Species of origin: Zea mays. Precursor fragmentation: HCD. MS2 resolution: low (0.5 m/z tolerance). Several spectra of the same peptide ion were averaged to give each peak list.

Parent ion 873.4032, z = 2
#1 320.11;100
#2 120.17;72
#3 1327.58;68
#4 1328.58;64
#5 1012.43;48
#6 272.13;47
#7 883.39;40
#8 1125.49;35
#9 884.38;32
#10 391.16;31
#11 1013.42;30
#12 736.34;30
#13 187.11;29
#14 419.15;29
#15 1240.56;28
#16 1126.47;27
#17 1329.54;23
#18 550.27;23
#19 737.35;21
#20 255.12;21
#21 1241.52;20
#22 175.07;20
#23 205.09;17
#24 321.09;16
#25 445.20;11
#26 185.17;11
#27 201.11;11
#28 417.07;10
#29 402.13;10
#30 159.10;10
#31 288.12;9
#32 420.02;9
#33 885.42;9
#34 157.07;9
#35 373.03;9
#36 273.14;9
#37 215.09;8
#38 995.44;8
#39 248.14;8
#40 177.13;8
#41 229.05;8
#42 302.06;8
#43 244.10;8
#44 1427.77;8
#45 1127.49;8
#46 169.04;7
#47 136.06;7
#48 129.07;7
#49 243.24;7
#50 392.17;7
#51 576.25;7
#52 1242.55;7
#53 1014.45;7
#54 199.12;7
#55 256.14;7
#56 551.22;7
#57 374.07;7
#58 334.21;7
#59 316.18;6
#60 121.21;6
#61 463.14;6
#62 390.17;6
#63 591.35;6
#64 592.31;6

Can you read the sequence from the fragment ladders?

The precursor at m/z 873.4032 with charge 2+ has a neutral mass of 1744.792 Da.

Series: y; read from: C-terminus; start: water plus a proton (19.018):
y1 175.07: +156.05 = R
y2 272.13: +97.06 = P
y4 550.27: +278.14 = a gap that fits D + Y, or F + M, or M + M(+15.99) (order open)
y5 736.34: +186.07 = W
y6 883.39: +147.05 = F
y7 1012.43: +129.04 = E
y8 1125.49: +113.06 = L/I
y9 1240.56: +115.07 = D
y10 1327.58: +87.02 = S
From: last y ion; to: whole peptide (MH+); difference: 418.22 = a stretch of undetermined residues

The b series is read from the N-terminus and starts from a proton (1.007):
b2 205.09: +204.08 = a gap that fits C + T, or F + G, or G + M(+15.99) (order open)
b3 320.11: +115.02 = D

Between the cleavages of b 320.11 and y 1327.58, by the precursor mass: 99.12 = V

Together the steps give [204.08]DVSDLEFW[278.14]PR, with each open stretch written as its mass. L stands for leucine or isoleucine, which have the same mass.

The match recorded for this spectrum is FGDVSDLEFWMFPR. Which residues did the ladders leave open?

FG weighs 204.090, for the gap of 204.08.
MF weighs 278.109, for the gap of 278.14.
Whole peptide: calculated 1744.792 Da, measured 1744.792.

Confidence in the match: almost certain
Ions assigned: 175.07 y1, 272.13 y2, 550.27 y4, 736.34 y5, 883.39 y6, 1012.43 y7, 1125.49 y8, 1240.56 y9, 1327.58 y10, 205.09 b2, 320.11 b3, 157.07 y1-H2O, 255.12 y2-NH3, 995.44 y7-NH3, 187.11 b2-H2O, 302.06 b3-H2O, 177.13 a2, 391.16 a4, 402.13 y3-NH3 or b4-NH3, 419.15 b4 or y3, 159.10 Imm-W, 551.22 y4 M+1, 1013.42 y7 M+1, 1126.47 y8 M+1, 1241.52 y9 M+1, 1328.58 y10 M+1